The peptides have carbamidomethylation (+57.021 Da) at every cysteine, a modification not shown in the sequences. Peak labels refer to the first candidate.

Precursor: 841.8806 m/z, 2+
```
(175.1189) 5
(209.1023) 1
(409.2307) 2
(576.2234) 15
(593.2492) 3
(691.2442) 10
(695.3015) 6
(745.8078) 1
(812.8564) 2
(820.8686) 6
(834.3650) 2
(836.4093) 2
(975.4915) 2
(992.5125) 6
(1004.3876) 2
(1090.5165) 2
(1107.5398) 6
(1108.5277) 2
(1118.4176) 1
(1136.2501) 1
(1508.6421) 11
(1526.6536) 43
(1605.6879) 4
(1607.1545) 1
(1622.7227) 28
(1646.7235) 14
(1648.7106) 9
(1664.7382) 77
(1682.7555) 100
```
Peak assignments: 175.1189 (y1 +R), 409.2307 (y3 +PH), 992.5125 (y8), 1107.5398 (y9 +D), 209.1023 (b2 +AH), 576.2234 (b5 +MVD[Cation:Na]), 691.2442 (b6 +D), 1004.3876 (b9 +AQN), 1508.6421 (b13), 975.4915 (y8-NH3), 1090.5165 (y9-NH3), 1682.7555 (prec)
Match: AHMVDDAQNNRPHR and a sodium ion in place of a proton (+21.982 Da), position not fixed by the fragments (90%)
Precursor neutral mass: 1681.747 Da

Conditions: Species in the dataset: Spodoptera frugiperda and Trichoplusia ni. Sample details: strain: High Five; material: cells; extract: tryptic peptides, high pH reversed-phase prefractionated; method: MaxQuant Andromeda peak list, HCD FTMS. Digested with trypsin. These are deconvoluted peaks, so an ion of higher charge, the precursor included, can appear at its 1+ m/z.